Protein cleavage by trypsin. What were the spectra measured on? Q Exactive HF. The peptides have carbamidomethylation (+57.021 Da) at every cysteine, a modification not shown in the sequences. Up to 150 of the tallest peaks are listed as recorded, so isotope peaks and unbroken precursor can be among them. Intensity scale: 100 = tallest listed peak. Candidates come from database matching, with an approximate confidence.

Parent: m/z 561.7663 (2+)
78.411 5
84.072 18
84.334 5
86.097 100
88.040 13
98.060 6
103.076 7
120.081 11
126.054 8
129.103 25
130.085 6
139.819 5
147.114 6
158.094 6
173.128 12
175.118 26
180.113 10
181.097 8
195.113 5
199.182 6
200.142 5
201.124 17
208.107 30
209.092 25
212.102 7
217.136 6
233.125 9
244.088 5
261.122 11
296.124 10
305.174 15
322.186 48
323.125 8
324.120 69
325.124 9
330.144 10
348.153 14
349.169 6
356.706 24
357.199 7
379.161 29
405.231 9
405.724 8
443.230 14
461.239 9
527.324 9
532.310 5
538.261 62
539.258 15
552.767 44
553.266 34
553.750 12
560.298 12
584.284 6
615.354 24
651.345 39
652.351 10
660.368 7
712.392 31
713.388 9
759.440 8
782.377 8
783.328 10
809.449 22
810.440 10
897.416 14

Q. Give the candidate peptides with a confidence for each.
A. QPDMLSEFR - almost certain

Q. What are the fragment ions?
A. 86.097 (imm L/I); 88.040 (imm D); 120.081 (imm F); 158.094 (y1-NH3); 173.128 (internal LS-CO); 175.118 (y1); 201.124 (internal LS); 208.107 (b2-H2O); 209.092 (b2-NH3); 261.122 (y4-NH3++); 322.186 (y2); 324.120 (b3-NH3); 325.124 (b3-NH3 iso1); 538.261 (y4); 651.345 (y5); 652.351 (y5 iso1); 782.377 (y6); 783.328 (b7-H2O); 897.416 (y7)
Probably co-isolated: AKPYSIVIPPPNVTGK, 3+, precursor 560.99. Ions: 147.114 (y1); 660.368 (b6); 712.392 (y7); 759.440 (b7); 809.449 (y8)